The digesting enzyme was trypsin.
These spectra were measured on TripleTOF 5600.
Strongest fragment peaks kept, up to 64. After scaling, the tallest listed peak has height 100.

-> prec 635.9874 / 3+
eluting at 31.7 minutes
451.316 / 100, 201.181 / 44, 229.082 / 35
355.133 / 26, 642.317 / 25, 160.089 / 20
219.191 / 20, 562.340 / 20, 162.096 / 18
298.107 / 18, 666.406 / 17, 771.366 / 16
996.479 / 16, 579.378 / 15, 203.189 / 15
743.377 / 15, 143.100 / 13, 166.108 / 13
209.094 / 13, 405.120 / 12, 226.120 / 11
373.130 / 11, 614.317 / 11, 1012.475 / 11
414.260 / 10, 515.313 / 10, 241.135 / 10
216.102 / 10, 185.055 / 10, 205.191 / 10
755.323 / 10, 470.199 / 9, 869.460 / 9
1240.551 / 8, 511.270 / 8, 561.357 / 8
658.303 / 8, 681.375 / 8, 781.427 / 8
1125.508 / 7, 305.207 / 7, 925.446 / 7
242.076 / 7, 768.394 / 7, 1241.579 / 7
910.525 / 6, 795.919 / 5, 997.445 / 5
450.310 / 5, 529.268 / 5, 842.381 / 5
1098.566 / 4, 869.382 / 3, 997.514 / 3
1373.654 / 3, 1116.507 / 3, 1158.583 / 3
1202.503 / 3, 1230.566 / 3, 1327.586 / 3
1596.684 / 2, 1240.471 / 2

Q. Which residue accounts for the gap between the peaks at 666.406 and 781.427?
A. The two peaks differ by 115.021; this matches aspartate (D), residue mass 115.027.

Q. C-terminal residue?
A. Lysine, K.

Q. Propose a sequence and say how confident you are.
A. (+42.01)-ADSGLREPQEDSQK(+304.21)
Posterior probability: 99%
Not ruled out: n/a

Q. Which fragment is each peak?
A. 226.12 internal PQ, 229.08 b2, 298.11 b3-H2O, 373.13 b4, 451.32 y1, 562.34 y2-NH3, 579.38 y2, 642.32 b6, 666.41 y3, 771.37 b7, 781.43 y4, 795.92 y11++, 996.48 b9, 1125.51 b10, 1240.55 b11, 1327.59 b12